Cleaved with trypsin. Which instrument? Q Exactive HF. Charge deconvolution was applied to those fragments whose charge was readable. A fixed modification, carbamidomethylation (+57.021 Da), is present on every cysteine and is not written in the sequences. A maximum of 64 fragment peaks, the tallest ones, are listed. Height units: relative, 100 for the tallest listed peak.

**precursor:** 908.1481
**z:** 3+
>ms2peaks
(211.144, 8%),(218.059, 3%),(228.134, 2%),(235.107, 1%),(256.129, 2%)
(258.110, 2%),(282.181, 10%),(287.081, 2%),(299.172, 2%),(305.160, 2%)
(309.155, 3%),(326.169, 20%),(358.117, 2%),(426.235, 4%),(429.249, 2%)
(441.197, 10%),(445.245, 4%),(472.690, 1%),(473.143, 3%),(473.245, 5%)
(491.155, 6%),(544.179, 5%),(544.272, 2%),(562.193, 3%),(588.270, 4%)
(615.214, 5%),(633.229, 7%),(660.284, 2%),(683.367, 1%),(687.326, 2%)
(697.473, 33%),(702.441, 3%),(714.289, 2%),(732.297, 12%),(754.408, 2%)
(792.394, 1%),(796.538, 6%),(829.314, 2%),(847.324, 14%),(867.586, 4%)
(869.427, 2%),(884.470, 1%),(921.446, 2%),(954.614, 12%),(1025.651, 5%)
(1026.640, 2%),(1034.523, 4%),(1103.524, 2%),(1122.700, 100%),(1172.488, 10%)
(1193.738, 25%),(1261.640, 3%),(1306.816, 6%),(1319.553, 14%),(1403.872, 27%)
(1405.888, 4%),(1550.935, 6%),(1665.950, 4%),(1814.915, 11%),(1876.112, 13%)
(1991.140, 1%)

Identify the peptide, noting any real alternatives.
- CGSADAAVDPIDFPIAPASAVPIALKR - firm, 99%

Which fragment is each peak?
211.144 int(PI); 218.059 b2+; 256.129 int(PAS); 258.110 int(ADA); 282.181 int(PIA); 287.081 b3-H2O+; 326.169 int(DPI); 358.117 b4-H2O+; 426.235 int(PASAV); 429.249 int(FPIA); 441.197 int(DPID); 473.143 b5-H2O+; 491.155 b5+; 544.179 b6-H2O+; 562.193 b6+; 615.214 b7-H2O+; 633.229 b7+; 697.473 y6+; 702.441 y14++; 714.289 b8-H2O+; 732.297 b8+; 796.538 y7+; 829.314 b9-H2O+; 847.324 b9+; 867.586 y8+; 954.614 y9+; 1025.651 y10+; 1122.700 y11+; 1172.488 b12+; 1193.738 y12+; 1306.816 y13+; 1319.553 b13+; 1403.872 y14+; 1550.935 y15+; 1665.950 y16+; 1876.112 y18+; 1991.140 y19+

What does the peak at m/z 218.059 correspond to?
m/z 218.059 represents b2+, namely the first 2 residues (CG), charge 1+.

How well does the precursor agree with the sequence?
Calculated m/z: 908.1459; error: +2.4 ppm.

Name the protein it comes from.
acetyl-CoA C-acetyltransferase (BJF96_g120, A0AA44WTE8), residues 313 to 339 (shared; other genes: 1).

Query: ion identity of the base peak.
m/z 1122.700 is due to y11+, that is, the last 11 residues (PASAVPIALKR), charge 1+.